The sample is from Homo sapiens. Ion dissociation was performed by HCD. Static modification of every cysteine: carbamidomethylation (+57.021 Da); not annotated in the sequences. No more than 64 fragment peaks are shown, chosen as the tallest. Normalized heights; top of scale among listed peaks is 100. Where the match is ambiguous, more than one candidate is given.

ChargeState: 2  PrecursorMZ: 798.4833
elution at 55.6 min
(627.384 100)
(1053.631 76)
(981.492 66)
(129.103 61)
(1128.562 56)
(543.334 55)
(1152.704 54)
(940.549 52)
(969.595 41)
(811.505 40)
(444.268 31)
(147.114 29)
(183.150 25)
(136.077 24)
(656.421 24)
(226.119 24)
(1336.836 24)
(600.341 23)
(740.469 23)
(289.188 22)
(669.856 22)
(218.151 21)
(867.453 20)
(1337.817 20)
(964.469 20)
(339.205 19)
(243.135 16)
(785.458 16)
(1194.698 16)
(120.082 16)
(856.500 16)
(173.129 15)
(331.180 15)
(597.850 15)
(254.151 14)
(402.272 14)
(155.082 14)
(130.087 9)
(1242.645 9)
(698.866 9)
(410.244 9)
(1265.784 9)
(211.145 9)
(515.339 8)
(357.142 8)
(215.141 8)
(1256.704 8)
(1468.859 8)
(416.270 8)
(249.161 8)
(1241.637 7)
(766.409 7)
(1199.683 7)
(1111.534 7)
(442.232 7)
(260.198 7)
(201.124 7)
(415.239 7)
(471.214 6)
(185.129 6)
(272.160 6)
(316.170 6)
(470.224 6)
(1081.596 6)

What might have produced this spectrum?
- KMALVLEALPQIAAK, 99%

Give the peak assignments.
y6 = 627.38, y10 = 1053.63, y1-H2O = 129.10, b5 = 543.33, y11 = 1152.70, y9 = 940.55, b9 = 969.60, y8 = 811.51, b4 = 444.27, y1 = 147.11, internal LP-CO = 183.15, b6 = 656.42, internal PQ = 226.12, y13 = 1336.84, y7 = 740.47, y3 = 289.19, y2 = 218.15, internal LPQ = 339.21, internal LE = 243.14, b7 = 785.46, b11 = 1194.70, b8 = 856.50, b3 = 331.18, b11^2 = 597.85, y4 = 402.27, y1-NH3 = 130.09, internal ALPQ = 410.24, y12 = 1265.78, internal LP = 211.15, a5 = 515.34, internal LE-CO = 215.14, a4 = 416.27, y2-NH3 = 201.12, internal MALV = 415.24, internal AL = 185.13, y3-NH3 = 272.16, internal MAL = 316.17